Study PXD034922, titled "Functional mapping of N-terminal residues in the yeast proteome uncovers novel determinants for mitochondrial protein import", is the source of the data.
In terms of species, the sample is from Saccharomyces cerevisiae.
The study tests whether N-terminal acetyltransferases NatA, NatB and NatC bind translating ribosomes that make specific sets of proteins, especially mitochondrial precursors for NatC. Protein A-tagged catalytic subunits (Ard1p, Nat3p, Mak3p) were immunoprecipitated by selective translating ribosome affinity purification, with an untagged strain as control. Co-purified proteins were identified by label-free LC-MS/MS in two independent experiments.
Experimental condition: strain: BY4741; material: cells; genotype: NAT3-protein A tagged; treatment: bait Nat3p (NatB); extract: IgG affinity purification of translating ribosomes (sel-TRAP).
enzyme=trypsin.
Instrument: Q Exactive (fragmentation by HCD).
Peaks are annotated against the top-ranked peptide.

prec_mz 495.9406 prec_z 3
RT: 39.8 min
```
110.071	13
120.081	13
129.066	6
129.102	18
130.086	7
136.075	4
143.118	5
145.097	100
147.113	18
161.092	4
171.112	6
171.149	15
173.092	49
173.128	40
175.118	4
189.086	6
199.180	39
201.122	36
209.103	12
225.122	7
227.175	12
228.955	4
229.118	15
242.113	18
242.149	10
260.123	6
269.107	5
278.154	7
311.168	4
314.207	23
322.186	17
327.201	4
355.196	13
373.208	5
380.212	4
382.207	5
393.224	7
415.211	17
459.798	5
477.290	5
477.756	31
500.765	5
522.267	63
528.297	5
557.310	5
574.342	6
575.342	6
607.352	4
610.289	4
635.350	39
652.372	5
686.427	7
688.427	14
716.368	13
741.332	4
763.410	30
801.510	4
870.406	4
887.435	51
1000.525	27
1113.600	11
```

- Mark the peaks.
  y1+ 147.113
y2+ 278.154
y3+ 415.211
y4+ 528.297
y6+ 716.368
y8+ 887.435
y9+ 1000.525
y9++ 500.765
y10+ 1113.600
y10++ 557.310
b2+ 173.092
b3+ 260.123
b4+ 373.208
y1-H2O+ 129.102
y1-NH3+ 130.086
y8-NH3+ 870.406
b3-H2O+ 242.113
b4-H2O+ 355.196
a2+ 145.097
internal IG-CO 143.118
internal ST-CO 161.092
internal IG 171.112
internal SI-CO 173.128
internal ST 189.086
internal II-CO 199.180
internal SI 201.122
internal II 227.175
internal HM 269.107
internal SII 314.207
imm(H) 110.071

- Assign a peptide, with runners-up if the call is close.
  1. TASIIIGNSTLHMK (secure, 99%)